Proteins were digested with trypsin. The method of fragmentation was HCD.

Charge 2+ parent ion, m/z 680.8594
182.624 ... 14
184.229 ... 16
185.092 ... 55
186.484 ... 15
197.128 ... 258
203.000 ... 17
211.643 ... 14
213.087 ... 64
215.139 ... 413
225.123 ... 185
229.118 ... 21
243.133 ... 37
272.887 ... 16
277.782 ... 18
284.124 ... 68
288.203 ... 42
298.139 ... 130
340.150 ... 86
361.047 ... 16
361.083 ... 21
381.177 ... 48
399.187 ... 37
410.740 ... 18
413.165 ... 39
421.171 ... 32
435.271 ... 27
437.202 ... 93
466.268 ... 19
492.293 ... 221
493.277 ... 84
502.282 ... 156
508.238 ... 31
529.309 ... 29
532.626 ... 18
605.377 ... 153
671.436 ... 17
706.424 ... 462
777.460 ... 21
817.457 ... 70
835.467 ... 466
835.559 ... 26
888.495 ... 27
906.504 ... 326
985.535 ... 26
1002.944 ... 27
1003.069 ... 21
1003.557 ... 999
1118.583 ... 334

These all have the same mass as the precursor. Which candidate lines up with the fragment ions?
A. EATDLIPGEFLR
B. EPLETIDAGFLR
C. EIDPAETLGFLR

It's C: EIDPAETLGFLR.

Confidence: very high, 99%
Fragment annotation: {"int(DP-CO)": 185.092, "int(DP)": 213.087, "a2+": 215.139, "b2-H2O+": 225.123, "int(ID)": 229.118, "b2+": 243.133, "int(DPA)": 284.124, "y2+": 288.203, "int(PAE)": 298.139, "b3-H2O+": 340.150, "int(PAET)": 399.187, "int(DPAE)": 413.165, "y3+": 435.271, "b4-H2O+": 437.202, "y4+": 492.293, "y9-H2O++": 493.277, "y9++": 502.282, "b5-H2O+": 508.238, "y5+": 605.377, "y6+": 706.424, "y7-H2O+": 817.457, "y7+": 835.467, "y8-H2O+": 888.495, "y8+": 906.504, "y9+": 1003.557, "y10+": 1118.583}